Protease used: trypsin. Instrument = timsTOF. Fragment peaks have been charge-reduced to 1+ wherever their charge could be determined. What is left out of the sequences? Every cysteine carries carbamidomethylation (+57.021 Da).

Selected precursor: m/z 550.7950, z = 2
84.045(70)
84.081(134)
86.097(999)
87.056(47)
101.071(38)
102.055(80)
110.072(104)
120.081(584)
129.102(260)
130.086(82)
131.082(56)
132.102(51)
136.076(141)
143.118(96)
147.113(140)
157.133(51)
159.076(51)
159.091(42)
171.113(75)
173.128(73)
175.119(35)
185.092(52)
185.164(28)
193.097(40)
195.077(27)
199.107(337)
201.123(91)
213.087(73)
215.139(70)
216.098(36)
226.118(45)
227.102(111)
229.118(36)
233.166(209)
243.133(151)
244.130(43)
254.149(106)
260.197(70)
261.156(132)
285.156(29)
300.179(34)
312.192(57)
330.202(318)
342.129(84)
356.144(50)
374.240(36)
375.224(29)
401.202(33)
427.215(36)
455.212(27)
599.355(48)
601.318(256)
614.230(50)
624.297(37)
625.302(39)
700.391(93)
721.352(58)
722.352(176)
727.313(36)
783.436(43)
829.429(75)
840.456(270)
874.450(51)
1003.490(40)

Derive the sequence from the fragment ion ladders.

The precursor, m/z 550.7950 with charge state 2+, has neutral mass 1099.575 Da.

Take water plus a proton (19.018) as the start and read the y series from the C-terminus:
y1 147.113: +128.095 = K
y2 260.197: +113.084 = L/I
y3 375.224: +115.027 = D
y5 601.318: +226.094 = a gap, perhaps E + P
y6 700.391: +99.073 = V
y7 829.429: +129.038 = E
Last y -> MH+ (whole peptide): 271.15 = a gap, not read here

Beginning at a proton (1.007), read the b ions from the N-terminus:
b2 159.076: +158.069 = a gap, perhaps A + S, or G + T
b4 401.202: +242.126 = a gap, perhaps E + L/I, or K + N

Between the cleavages of b 159.076 and y 829.429, by the precursor mass: 113.08 = L/I

These singly charged ions give only part of the sequence: [gap 158.069]LEV[gap 226.094]DLK. Leu and Ile weigh the same, so both are written L.

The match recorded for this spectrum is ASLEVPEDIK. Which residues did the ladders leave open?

AS weighs 158.069, for the gap of 158.069.
PE weighs 226.095, for the gap of 226.094.
Calculated mass 1099.576 Da; observed 1099.575 Da.

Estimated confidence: confident
Identified fragments: immonium E-H2O 84.045, immonium K-NH3 84.081, immonium L/I 86.097, immonium E 102.055, y1-H2O 129.102, y1-NH3 130.086, a2 131.082, y1 147.113, b2 159.076, b3-H2O 254.149, y2 260.197, int. PED 342.129, y3 375.224, b4 401.202, int. EVPE 455.212, y5 601.318, y6 700.391, y7 829.429